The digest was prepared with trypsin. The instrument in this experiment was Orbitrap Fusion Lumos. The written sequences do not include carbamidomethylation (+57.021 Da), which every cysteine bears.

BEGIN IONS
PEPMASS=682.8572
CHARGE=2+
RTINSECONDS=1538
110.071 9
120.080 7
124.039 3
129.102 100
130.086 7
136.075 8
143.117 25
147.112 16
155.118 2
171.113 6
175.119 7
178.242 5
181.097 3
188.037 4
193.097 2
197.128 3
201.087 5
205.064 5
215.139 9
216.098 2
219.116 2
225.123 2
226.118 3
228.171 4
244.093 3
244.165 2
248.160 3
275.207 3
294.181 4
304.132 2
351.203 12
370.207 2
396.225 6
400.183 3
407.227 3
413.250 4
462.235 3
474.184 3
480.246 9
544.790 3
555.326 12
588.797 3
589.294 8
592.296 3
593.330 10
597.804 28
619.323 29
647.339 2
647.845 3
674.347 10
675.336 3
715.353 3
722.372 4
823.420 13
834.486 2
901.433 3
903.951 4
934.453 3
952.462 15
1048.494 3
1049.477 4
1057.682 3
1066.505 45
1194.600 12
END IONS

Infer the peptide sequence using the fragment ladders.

The precursor ion (m/z 682.8572, charge 2+) has a neutral mass of 1363.700 Da.

Stepping through the y ions from the C-terminus, beginning from water plus a proton (19.018):
y1 147.112: +128.094 = K
y2 294.181: +147.069 = F
y3 351.203: +57.022 = G
y4 480.246: +129.043 = E
y5 593.330: +113.084 = L/I
y6 722.372: +129.042 = E
y7 823.420: +101.048 = T
y8 952.462: +129.042 = E
y9 1066.505: +114.043 = N
y10 1194.600: +128.095 = K
Last y -> MH+ (whole peptide): 170.11 = possibly A + V, or G + L/I

Reading the b ions from the N-terminus, with a proton (1.007) as the start:
b2 171.113: +170.106 = possibly A + V, or G + L/I
b4 413.250: +242.137 = possibly E + L/I, or K + N

So far the sequence reads {170.106}KNETELEGFK, with masses in place of the unread parts. L stands for leucine or isoleucine, which have the same mass.

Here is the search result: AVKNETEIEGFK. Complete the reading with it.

170.106 Da is AV, whose residues add up to 170.106.
Total: 1363.698 Da calculated, 1363.700 Da from the precursor.

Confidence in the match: confident
Fragment ions: {"y1": 147.112, "y2": 294.181, "y3": 351.203, "y4": 480.246, "y5": 593.330, "y6": 722.372, "y7": 823.420, "y8": 952.462, "y9": 1066.505, "y10": 1194.600, "y10++": 597.804, "y11++": 647.339, "b2": 171.113, "b4": 413.250, "y1-H2O": 129.102, "y1-NH3": 130.086, "y4-H2O": 462.235, "y8-H2O": 934.453, "y9-H2O": 1048.494, "y9-NH3": 1049.477, "y10-H2O++": 588.797, "y10-NH3++": 589.294, "b4-NH3": 396.225, "a2": 143.117, "p-NH3++": 674.347, "internal NE-CO": 216.098, "internal VK": 228.171, "internal NE": 244.093, "internal NETE": 474.184, "immonium F": 120.080, "y11++ iso1": 647.845}